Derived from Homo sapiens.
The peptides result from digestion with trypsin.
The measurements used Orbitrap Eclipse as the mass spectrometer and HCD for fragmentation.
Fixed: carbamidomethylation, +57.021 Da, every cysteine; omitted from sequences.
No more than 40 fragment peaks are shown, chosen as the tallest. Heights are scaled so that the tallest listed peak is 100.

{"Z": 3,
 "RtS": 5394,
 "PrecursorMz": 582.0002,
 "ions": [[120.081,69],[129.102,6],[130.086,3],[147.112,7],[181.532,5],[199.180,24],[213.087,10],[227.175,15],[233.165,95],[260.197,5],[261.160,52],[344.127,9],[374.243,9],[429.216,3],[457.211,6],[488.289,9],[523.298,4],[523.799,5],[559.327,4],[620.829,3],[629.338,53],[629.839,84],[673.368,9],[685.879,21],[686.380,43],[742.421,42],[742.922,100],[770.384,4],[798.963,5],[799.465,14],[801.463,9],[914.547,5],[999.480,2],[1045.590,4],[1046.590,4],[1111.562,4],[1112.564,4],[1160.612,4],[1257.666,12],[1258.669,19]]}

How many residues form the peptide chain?
A total of 15 residues.

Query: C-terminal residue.
K, lysine.

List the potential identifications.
{"FLILPDMLKNAPMLK": 0.99}

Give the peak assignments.
120.081 is immonium F; 129.102 is y1-H2O; 130.086 is y1-NH3; 147.112 is y1; 199.180 is internal LI-CO; 213.087 is internal PD; 227.175 is internal LI; 233.165 is a2; 260.197 is y2; 261.160 is b2; 344.127 is internal PDM; 374.243 is b3; 457.211 is internal LPDM; 488.289 is y4; 523.298 is y9++; 523.799 is y9++ 13C; 559.327 is y5; 620.829 is y11-NH3++; 629.338 is y11++; 673.368 is y6; 685.879 is y12++; 742.421 is y13++; 798.963 is y14++; 801.463 is y7; 914.547 is y8; 1045.590 is y9; 1046.590 is y9 13C; 1160.612 is y10; 1257.666 is y11

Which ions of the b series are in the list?
b2 and b3.